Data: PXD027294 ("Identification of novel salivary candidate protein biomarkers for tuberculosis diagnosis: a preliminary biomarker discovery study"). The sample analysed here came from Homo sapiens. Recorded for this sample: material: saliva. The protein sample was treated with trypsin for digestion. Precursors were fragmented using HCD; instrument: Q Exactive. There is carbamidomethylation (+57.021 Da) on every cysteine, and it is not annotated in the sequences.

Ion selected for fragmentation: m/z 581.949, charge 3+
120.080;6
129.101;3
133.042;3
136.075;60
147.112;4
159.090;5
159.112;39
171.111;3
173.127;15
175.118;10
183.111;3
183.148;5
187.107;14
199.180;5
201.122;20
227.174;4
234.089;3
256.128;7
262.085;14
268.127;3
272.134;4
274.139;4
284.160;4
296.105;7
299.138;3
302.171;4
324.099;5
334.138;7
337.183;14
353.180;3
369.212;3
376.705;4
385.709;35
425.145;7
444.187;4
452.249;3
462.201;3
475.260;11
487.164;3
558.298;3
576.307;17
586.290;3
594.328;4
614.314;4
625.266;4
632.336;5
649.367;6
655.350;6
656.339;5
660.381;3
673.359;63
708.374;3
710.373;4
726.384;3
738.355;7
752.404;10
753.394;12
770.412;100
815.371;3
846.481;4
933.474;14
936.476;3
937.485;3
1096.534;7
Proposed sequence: SVSITCYYPPTSVNR
Estimated confidence: 0.99
Mods: only the fixed ones; Molecular formula: C76H118N20O25S; Calculated mass: 1742.8298 Da; Explained intensity: 80%; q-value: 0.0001; Protein match: Polymeric immunoglobulin receptor (PIGR, P01833); Position in protein: 35-49; Precursor neutral mass: 1742.825 Da; Peptide ends: one end was not made by the enzyme; Residues the ladder does not order: S1-V2, I4-C6, S12-N14
Peaks accounted for:
770.412 y7
673.359 y6
136.075 Imm-Y
159.112 a2
385.709 y7++
201.122 int. SI
576.307 y5
173.127 int. SI-CO
933.474 y8
187.107 b2
337.183 y6++
262.085 int. TC
475.260 y4
175.118 y1
752.404 y7-H2O
425.145 int. TCY
296.105 int. CY-CO
256.128 b3-H2O
1096.534 y9
655.350 y6-H2O
656.339 y6-NH3
324.099 int. CY
302.171 int. SIT
274.139 b3
284.160 int. SIT-H2O
272.134 y2-NH3
376.705 y7-H2O++
558.298 y5-H2O
369.212 b4-H2O
462.201 int. SITC
183.111 int. SI-H2O
133.042 Imm-C(cam)
234.089 int. TC-CO
487.164 int. CYY